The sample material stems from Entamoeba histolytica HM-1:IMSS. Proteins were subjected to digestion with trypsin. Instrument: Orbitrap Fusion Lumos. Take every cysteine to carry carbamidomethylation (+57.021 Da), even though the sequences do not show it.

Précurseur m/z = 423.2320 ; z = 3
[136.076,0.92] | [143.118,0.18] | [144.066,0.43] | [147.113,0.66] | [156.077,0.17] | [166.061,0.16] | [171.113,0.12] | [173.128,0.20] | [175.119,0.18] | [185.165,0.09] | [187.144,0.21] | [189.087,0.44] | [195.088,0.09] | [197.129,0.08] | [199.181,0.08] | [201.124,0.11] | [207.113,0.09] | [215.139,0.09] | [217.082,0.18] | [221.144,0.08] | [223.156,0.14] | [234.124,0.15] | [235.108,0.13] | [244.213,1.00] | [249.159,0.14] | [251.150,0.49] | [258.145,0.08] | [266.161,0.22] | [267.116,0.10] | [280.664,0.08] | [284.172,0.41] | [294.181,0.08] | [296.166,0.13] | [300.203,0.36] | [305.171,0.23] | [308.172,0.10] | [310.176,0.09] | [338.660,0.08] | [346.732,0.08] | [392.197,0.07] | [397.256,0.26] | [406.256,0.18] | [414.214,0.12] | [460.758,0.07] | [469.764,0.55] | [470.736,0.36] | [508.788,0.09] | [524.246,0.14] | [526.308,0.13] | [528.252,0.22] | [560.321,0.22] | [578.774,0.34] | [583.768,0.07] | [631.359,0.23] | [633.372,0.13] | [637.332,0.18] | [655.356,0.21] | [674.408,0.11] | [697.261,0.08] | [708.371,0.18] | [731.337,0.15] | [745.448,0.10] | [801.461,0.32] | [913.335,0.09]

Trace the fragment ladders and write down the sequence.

Precursor m/z 423.2320, charge 3+, neutral mass 1266.674 Da.

The y series goes from the C-terminus, and its starting value is water plus a proton (19.018):
y1 147.113: +128.095 = K
y2 284.172: +137.059 = H
y3 397.256: +113.084 = L/I
y4 560.321: +163.065 = Y
y5 631.359: +71.038 = A
y7 801.461: +170.102 = a gap (could be A + V, or G + L/I, in either order)
Between the last y ion and the whole peptide (MH+): 466.22 = a gap, left open

b series, N-terminal end first, starting from the mass of a proton (1.007):
b2 217.082: +216.075 = a gap (could be D + T, or E + S, in either order)
b ion 524.246: +307.164 = a gap, left open
b ion 637.332: +113.086 = L/I
b ion 708.371: +71.039 = A

Joining the ladders at b 217.082 and y 801.461: 250.15 = a gap (could be H + L/I, in either order)
Joining the ladders at b 524.246 and y 801.461: 57.02 = G

Putting the steps together: [216.075][250.15]GLAYLHK. This is not a full sequence. Each L may be isoleucine.

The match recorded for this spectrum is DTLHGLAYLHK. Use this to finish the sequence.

The gap of 216.075 is DT, calculated 216.075.
The gap of 250.15 is LH, calculated 250.143.
Total: 1266.672 Da calculated, 1266.674 Da from the precursor.

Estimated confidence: 0.99
Peak assignments:
y1: 147.113
y2: 284.172
y3: 397.256
y4: 560.321
y4^2+: 280.664
y5: 631.359
y7: 801.461
y8^2+: 469.764
y9^2+: 526.308
b2: 217.082
b5: 524.246
b6: 637.332
b7: 708.371
y2-18: 266.161
a2: 189.087
int. LHG: 308.172
int. YLH: 414.214
imm(Y): 136.076